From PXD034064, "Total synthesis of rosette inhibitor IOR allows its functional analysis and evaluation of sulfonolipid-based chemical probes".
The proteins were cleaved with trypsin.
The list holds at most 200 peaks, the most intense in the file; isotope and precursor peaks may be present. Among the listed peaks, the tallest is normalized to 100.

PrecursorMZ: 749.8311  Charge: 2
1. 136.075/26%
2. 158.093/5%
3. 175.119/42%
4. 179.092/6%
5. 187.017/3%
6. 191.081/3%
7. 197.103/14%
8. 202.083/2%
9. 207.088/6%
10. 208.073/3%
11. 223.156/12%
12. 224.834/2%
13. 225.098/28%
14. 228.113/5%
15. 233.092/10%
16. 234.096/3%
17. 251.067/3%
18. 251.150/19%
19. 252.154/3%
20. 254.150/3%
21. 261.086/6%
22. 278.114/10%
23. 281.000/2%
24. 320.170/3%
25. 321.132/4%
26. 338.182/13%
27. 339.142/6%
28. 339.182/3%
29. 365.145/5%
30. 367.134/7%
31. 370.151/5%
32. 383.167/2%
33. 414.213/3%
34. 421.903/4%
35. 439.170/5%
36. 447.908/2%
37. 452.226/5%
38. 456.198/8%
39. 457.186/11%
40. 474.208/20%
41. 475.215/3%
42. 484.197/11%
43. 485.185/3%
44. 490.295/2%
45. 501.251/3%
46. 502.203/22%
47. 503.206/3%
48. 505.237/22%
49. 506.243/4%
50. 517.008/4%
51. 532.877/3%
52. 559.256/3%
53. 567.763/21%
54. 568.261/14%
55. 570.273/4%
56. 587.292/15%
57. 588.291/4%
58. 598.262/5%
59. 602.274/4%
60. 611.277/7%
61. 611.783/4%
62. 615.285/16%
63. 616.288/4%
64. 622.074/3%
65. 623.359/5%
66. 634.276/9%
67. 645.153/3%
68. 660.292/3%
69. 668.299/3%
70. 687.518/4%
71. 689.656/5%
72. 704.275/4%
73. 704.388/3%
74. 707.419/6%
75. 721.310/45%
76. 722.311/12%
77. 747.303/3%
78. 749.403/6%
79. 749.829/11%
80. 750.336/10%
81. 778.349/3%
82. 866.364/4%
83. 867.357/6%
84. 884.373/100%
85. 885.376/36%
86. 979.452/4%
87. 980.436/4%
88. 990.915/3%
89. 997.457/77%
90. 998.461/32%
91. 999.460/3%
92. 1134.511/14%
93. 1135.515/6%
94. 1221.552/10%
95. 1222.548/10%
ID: YNSHLYSESQDR
Estimated confidence: very strong, 99%
Modified residues: none
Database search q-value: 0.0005
Source protein: 3-methyl-2-oxobutanoate dehydrogenase (2-methylpropanoyl-transferring) (GCM10007049_32860, A0A918QAA8)
Organism: Echinicola pacifica
Peak assignments: Y immonium = 136.08, y1-NH3+ = 158.09, y1+ = 175.12, int. SH-CO = 197.10, int. NS = 202.08, int. SH-H2O = 207.09, int. HL-CO = 223.16, int. SH = 225.10, int. HL = 251.15, int. HL isotope = 252.15, b2-NH3+ = 261.09, b2+ = 278.11, int. SHL-H2O = 320.17, int. NSH-H2O = 321.13, int. SHL = 338.18, int. NSH = 339.14, int. SHL isotope = 339.18, b3+ = 365.15, int. HLY = 414.21, int. NSHL = 452.23, a4+ = 474.21, a4+ isotope = 475.22, b4-H2O+ = 484.20, b4+ = 502.20, b4+ isotope = 503.21, y4+ = 505.24, y4+ isotope = 506.24, y9++ = 567.76, y9++ isotope = 568.26, a5+ = 587.29, a5+ isotope = 588.29, b5-NH3+ = 598.26, y10-H2O++ = 602.27, y10++ = 611.28, y10++ isotope = 611.78, b5+ = 615.29, b5+ isotope = 616.29, y5+ = 634.28, y11++ = 668.30, y6+ = 721.31, y6+ isotope = 722.31, precursor++ = 749.83, precursor++ isotope = 750.34, b6+ = 778.35, y7-H2O+ = 866.36, y7+ = 884.37, y7+ isotope = 885.38, y8-H2O+ = 979.45, y8-NH3+ = 980.44, y8+ = 997.46, y8+ isotope = 998.46, y8+ 2nd isotope = 999.46, y9+ = 1134.51, y9+ isotope = 1135.52, y10+ = 1221.55, y10+ isotope = 1222.55